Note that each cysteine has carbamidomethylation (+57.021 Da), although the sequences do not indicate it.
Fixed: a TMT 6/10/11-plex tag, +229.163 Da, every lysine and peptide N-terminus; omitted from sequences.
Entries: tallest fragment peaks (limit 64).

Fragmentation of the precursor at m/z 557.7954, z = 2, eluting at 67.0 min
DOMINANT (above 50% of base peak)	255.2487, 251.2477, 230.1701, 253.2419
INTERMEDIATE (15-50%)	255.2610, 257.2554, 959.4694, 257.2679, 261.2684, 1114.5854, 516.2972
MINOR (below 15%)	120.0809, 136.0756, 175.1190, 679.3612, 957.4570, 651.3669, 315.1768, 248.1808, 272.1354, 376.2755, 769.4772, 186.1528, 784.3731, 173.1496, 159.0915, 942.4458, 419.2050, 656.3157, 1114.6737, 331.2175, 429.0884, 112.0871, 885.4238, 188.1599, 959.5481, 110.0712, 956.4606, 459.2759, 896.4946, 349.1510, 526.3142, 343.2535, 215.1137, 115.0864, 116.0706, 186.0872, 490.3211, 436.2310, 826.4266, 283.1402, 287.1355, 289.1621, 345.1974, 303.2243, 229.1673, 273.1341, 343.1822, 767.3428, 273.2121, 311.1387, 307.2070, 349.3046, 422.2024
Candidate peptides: {"TQGYFGGR": 0.99}
Formula: C47[13C]4H76N13[15N]O14
Error: -0.7 ppm
Organism: Cyprinodon variegatus
Observed mass: 1113.576 Da
Residues whose order the peaks leave open: none
Assigned peaks:
mz,ion
230.1701,tag ion
1114.5854,precursor
516.2972,b3
120.0809,F immonium
136.0756,Y immonium
175.1190,y1
679.3612,b4
651.3669,a4
272.1354,y3-NH3
784.3731,y7
419.2050,y4-NH3
656.3157,y6
331.2175,b1
112.0871,R-NH3 immonium
459.2759,b2
215.1137,y2-NH3
436.2310,y4
826.4266,b5
289.1621,y3
303.2243,a1
767.3428,y7-NH3

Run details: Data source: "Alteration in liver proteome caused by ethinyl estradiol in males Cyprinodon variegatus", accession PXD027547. The sample is from Cyprinodon variegatus. Cleaved with trypsin. MS/MS acquired on LTQ Orbitrap Elite.